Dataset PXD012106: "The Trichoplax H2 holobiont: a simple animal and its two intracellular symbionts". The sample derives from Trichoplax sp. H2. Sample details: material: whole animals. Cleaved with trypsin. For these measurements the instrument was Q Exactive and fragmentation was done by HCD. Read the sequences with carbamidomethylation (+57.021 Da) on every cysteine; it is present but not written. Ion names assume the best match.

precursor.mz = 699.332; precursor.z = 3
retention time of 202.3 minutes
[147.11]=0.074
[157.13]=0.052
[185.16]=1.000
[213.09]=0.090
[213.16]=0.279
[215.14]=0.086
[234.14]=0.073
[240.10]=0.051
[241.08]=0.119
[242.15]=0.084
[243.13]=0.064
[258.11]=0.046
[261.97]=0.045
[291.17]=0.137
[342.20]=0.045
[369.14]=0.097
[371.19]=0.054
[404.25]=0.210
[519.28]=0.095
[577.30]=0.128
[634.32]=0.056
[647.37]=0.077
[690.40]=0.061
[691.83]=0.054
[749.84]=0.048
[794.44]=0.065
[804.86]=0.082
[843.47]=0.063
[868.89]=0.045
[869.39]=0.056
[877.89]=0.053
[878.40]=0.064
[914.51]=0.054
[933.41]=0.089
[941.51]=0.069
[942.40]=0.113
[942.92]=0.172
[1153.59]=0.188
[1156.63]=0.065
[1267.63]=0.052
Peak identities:
* 147.11 = y1
* 185.16 = a2
* 213.09 = internal PD
* 213.16 = b2
* 215.14 = internal IE-CO
* 234.14 = y2
* 240.10 = internal EQ-H2O
* 243.13 = internal IE
* 258.11 = internal EQ
* 291.17 = y3
* 342.20 = b3
* 404.25 = y4
* 519.28 = y5
* 577.30 = y10²⁺
* 634.32 = y11²⁺
* 647.37 = y6
* 691.83 = y12²⁺
* 794.44 = y7
* 804.86 = y14-NH3²⁺
* 868.89 = y15-H2O²⁺
* 869.39 = y15-H2O²⁺+i
* 877.89 = y15²⁺
* 878.40 = y15²⁺+i
* 933.41 = y16-H2O²⁺
* 941.51 = y8
* 1153.59 = y10
* 1267.63 = y11
Rank 1: VIEEQDDNPDFFKDLGSK (confidence 99%)
PTMs: none
Monoisotopic mass: 2094.9746 Da
Bond coverage: 13 of 17
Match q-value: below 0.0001
Protein match: HP domain-containing protein (TRIADDRAFT_54421, B3RRZ6)
Stretches of unproven order: V1-I2, E4-D6, P9-D10